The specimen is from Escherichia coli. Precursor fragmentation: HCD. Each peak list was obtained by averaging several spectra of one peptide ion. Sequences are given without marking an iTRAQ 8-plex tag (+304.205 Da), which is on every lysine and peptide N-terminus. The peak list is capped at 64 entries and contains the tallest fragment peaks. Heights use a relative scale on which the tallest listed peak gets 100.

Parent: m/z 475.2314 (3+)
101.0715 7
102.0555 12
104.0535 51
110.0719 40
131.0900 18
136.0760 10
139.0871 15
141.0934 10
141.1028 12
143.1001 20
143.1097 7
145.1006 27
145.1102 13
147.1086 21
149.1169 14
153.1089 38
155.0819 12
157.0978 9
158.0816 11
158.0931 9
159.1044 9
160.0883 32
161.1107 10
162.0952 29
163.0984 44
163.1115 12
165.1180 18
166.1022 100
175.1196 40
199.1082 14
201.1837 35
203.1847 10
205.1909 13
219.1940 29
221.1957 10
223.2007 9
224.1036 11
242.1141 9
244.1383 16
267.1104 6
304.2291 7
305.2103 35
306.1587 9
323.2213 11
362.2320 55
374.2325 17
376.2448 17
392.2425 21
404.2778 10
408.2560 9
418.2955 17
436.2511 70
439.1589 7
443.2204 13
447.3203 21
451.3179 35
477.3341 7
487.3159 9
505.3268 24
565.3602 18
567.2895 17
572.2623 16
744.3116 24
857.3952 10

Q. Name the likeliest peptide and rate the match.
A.
1. MMLGDEHMR - 0.99

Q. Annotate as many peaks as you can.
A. 102.0555 Imm-E; 104.0535 Imm-M; 110.0719 Imm-H; 158.0931 y1-NH3; 175.1196 y1; 305.2103 whole tag; 306.1587 y2; 408.2560 a1; 436.2511 b1; 439.1589 GDEH internal; 443.2204 y3; 567.2895 b2; 572.2623 y4; 744.3116 y6; 857.3952 y7

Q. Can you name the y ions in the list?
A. y1, y2, y3, y4, y6 and y7.

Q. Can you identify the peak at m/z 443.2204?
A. The ion y3 accounts for m/z 443.2204: the last 3 residues (HMR), charge 1+.

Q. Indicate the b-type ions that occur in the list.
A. b1 and b2.